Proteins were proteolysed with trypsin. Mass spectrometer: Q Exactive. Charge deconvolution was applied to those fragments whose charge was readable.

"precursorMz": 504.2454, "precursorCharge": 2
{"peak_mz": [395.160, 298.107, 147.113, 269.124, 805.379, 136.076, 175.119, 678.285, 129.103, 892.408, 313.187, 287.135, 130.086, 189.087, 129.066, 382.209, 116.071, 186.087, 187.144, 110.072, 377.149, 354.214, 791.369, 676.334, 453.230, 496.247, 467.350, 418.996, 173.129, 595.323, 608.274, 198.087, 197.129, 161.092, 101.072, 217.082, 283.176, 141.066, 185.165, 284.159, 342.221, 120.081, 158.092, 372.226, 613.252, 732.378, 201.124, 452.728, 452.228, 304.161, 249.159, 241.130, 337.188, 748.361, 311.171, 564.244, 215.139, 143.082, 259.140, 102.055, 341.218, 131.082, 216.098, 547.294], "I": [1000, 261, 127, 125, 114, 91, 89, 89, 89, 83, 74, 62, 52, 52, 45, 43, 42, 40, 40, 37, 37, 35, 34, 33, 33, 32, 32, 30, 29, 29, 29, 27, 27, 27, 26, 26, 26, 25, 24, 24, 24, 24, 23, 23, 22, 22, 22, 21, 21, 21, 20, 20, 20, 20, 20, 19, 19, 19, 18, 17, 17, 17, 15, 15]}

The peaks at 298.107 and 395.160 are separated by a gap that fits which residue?
Observed difference: 97.053. Matching residue: proline (P). Residue mass: 97.053.

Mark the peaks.
147.11 (y1 +K) | 298.11 (y2 +C[+47.9847]) | 395.16 (y3 +P) | 608.27 (y6 +GGV) | 129.07 (b2 +AG) | 186.09 (b3 +G) | 287.14 (b4 +T) | 129.10 (y1-H2O) | 130.09 (y1-NH3) | 377.15 (y3-H2O) | 805.38 (y8-NH3) | 269.12 (b4-H2O) | 382.21 (b5-H2O) | 496.25 (b7-H2O) | 595.32 (b8-H2O) | 101.07 (a2) | 158.09 (a3) | 259.14 (a4) | 187.14 (int TI-CO) | 197.13 (int VP) | 198.09 (int GGT-H2O) | 215.14 (int TI) | 216.10 (int GGT) | 311.17 (int GGVP)

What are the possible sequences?
AGGTIGGVPC[+47.9847]K
Confidence: 0.90
Also possible: none in contention

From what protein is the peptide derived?
Variant surface glycoprotein MITAT 1.2 (P26332), residues 162 to 172.

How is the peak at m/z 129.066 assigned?
Peak m/z 129.066 -> b2: the first 2 residues (AG), charge 1+.

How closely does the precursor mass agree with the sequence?
Against the calculated m/z of 504.2449, the error is +0.9 ppm.